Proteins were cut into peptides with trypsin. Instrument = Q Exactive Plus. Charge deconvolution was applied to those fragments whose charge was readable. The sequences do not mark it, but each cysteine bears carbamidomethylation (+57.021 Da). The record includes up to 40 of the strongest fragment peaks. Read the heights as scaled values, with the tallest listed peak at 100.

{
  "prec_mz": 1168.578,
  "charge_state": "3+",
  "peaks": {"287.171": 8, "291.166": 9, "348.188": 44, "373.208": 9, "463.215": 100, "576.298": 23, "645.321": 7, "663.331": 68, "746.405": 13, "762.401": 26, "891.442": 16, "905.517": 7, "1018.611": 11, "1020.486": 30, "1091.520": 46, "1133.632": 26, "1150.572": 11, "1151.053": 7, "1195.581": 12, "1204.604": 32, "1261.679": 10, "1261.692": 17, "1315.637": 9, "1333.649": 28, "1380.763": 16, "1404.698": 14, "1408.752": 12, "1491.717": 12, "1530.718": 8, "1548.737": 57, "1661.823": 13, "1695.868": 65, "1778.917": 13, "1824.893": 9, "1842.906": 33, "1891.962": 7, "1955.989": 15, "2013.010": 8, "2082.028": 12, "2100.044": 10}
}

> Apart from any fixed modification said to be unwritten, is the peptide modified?
Reportable modification: yes; oxidation on M17 and deamidation on N30.

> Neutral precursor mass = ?
3502.712 Da. Working: subtract the proton mass 1.00728 from the m/z, then multiply by 3.

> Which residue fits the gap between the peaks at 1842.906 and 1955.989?
The observed gap, 113.083, agrees with the residue mass of leucine or isoleucine (L/I), 113.084.

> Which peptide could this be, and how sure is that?
1. TIGTKPVAHIDQFTADM(+15.99)LGSAELAEEVSLN(+0.98)GSGK (0.99)

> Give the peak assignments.
287.171 [int(GTK)], 291.166 [y3], 348.188 [y4], 373.208 [b4], 463.215 [y5], 576.298 [y6], 645.321 [y7-18], 663.331 [y7], 746.405 [b14-18^2], 762.401 [y8], 891.442 [y9], 905.517 [b9], 1018.611 [b10], 1020.486 [y10], 1091.520 [y11], 1133.632 [b11], 1150.572 [b22^2], 1204.604 [y12], 1261.692 [b12], 1315.637 [y13-18], 1333.649 [y13], 1380.763 [a13], 1404.698 [y14], 1408.752 [b13], 1491.717 [y15], 1530.718 [y16-18], 1548.737 [y16], 1661.823 [y17], 1695.868 [b16], 1778.917 [b17-64], 1824.893 [b17-18], 1842.906 [b17], 1955.989 [b18], 2013.010 [b19], 2082.028 [b20-18], 2100.044 [b20]

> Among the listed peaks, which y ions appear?
y3, y4, y5, y6, y7, y8, y9, y10, y11, y12, y13, y14, y15, y16 and y17.

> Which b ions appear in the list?
b4, b9, b10, b11, b12, b13, b16, b17, b18, b19, b20 and b22.

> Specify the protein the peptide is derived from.
T-complex protein 1 subunit delta (Cct4, P80315), residues 339 to 372.

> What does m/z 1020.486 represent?
m/z 1020.486 corresponds to y10, i.e. the last 10 residues (EEVSLNGSGK), charge 1+.